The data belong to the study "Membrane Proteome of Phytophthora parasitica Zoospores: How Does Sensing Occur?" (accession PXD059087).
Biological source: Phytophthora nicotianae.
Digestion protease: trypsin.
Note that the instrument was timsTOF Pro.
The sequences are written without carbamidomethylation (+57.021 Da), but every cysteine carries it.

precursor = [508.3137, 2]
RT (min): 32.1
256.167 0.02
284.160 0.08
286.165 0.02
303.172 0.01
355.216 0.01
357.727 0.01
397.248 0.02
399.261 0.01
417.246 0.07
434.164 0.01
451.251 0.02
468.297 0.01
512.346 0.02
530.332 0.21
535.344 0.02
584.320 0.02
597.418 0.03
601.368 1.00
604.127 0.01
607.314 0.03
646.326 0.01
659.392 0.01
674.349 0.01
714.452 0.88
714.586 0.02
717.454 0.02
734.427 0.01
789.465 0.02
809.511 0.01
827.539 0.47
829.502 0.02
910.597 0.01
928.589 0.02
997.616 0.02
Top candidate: STLIALIER, 65%; STLIALLER, 30%
Precursor neutral mass: 1014.613 Da
Marked peaks, taking the likeliest candidate:
601.368 → y5
714.452 → y6
827.539 → y7
530.332 → y4
284.160 → b3-H2O
417.246 → y3
397.248 → b4-H2O
928.589 → y8
399.261 → internal-TLIA
357.727 → y6++